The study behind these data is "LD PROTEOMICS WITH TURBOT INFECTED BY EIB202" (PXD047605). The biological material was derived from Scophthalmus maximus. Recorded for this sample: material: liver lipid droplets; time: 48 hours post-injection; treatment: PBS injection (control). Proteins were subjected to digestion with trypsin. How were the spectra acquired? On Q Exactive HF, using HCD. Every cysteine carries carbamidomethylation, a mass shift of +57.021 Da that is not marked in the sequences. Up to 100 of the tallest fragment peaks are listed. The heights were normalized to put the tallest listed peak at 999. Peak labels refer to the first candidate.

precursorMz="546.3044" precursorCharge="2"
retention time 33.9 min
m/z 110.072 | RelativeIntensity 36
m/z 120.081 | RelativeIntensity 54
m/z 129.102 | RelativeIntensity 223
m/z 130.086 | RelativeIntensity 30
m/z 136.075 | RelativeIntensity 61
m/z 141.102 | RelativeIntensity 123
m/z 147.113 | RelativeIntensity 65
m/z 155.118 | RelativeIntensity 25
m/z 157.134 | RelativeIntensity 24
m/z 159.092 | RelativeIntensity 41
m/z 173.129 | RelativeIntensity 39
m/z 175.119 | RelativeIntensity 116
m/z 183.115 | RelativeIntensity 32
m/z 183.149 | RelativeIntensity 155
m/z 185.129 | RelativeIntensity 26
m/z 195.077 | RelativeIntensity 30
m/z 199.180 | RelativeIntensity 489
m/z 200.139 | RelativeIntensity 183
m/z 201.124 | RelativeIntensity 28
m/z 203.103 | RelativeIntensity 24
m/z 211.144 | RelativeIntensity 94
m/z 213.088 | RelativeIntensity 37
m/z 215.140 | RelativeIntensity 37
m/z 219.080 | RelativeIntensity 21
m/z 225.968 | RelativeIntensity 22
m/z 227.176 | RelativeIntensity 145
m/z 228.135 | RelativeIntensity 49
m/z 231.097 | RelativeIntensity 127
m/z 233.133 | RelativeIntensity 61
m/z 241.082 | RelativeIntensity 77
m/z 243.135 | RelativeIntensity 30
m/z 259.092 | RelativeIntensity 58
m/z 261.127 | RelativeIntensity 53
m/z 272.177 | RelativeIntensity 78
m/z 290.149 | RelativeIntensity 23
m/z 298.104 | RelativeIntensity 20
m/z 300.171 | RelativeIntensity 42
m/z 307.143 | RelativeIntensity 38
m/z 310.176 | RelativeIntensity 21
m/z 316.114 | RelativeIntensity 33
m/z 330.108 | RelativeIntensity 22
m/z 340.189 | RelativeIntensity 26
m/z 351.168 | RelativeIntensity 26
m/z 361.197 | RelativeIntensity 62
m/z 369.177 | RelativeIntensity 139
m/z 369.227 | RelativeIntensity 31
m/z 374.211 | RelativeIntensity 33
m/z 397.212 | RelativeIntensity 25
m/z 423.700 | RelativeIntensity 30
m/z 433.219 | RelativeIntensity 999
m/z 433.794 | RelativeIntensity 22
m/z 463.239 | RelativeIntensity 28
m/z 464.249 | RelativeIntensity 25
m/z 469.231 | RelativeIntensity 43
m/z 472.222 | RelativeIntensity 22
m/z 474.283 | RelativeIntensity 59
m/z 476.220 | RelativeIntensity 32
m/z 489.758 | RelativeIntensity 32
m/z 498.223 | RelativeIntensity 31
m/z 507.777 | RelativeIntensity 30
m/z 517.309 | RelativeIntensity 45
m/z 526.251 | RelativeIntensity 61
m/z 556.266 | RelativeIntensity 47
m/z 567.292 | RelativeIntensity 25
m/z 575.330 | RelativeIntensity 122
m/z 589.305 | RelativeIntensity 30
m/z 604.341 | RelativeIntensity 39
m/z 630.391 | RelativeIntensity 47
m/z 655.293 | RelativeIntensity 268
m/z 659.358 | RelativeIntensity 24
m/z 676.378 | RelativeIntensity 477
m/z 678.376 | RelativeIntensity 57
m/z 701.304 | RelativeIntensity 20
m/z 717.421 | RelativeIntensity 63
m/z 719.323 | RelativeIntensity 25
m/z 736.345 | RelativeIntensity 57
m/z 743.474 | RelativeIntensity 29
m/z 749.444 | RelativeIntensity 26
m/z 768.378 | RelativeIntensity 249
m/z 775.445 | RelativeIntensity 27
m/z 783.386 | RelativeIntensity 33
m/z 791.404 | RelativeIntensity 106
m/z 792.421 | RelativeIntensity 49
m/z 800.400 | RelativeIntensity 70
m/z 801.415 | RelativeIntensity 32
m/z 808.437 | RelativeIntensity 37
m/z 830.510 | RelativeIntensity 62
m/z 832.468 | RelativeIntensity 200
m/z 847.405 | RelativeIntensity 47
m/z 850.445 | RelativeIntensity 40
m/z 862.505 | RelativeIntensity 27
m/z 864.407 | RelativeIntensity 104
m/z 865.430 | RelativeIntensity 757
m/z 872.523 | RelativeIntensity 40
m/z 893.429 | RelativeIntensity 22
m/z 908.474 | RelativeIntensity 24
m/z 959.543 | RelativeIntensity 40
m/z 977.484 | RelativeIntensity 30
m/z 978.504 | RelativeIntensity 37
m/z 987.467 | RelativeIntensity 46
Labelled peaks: {"y1": 147.113, "y2": 310.176, "y3": 397.212, "y4": 526.251, "y5": 655.293, "y6": 768.378, "y7": 865.430, "y7++": 433.219, "y8++": 489.758, "b2": 227.176, "y1-H2O": 129.102, "y1-NH3": 130.086, "a2": 199.180, "int(LP-CO)": 183.149, "int(LP)": 211.144, "int(LE-CO)": 215.140, "int(EE-CO)": 231.097, "int(EE-H2O)": 241.082, "int(LE)": 243.135, "int(EE)": 259.092, "int(PLE)": 340.189, "int(PLEE)": 469.231, "int(PLEESY)": 719.323, "imm Y": 136.075}
Candidates:
1. LLPLEESYK (99%)
Mods: none
Calculated mass: 1090.5910 Da
Error: +2.9 ppm
Backbone bonds with an ion: 8 of 8
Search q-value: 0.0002
Measured neutral mass: 1090.594 Da
Further peaks fit a co-eluting peptide: MSELLTIQR/2 at m/z 545.80, with y1 175.119, b2 219.080, y4 517.309, y5 630.391, y6 743.474, y7 872.523